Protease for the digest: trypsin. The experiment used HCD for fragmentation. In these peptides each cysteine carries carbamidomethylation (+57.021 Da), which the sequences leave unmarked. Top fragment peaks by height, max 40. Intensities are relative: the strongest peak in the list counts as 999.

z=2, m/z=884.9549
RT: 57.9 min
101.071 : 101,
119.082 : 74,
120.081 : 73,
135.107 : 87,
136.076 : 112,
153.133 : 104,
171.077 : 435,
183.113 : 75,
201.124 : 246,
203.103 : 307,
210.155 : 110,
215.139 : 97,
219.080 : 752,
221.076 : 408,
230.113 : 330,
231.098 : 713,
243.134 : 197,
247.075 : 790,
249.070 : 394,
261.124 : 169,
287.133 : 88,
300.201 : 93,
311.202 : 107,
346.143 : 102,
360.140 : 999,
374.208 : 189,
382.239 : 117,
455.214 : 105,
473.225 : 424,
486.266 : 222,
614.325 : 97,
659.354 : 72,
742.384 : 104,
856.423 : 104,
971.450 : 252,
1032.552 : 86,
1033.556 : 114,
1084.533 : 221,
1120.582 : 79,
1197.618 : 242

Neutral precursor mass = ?
Computed: 1767.895 Da. Method: (m/z − 1.00728) × 2.

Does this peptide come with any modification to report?
Yes, it carries a heavy SILAC label on K17.

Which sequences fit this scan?
- TEELVLLDNGAGADAFK(+6), probability 99%

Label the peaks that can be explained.
mz,ion
360.140,b3
231.098,b2
473.225,b4
203.103,a2
971.450,y10
1197.618,y12
486.266,y4
243.134,EL internal
455.214,b4-H2O
153.133,y1
856.423,y9
742.384,y8
215.139,EL-CO internal
614.325,y6
300.201,y2
120.081,F immonium

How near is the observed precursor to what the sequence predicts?
Theoretical m/z 884.9566; mass error -1.9 ppm.

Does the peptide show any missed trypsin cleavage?
Count: 0.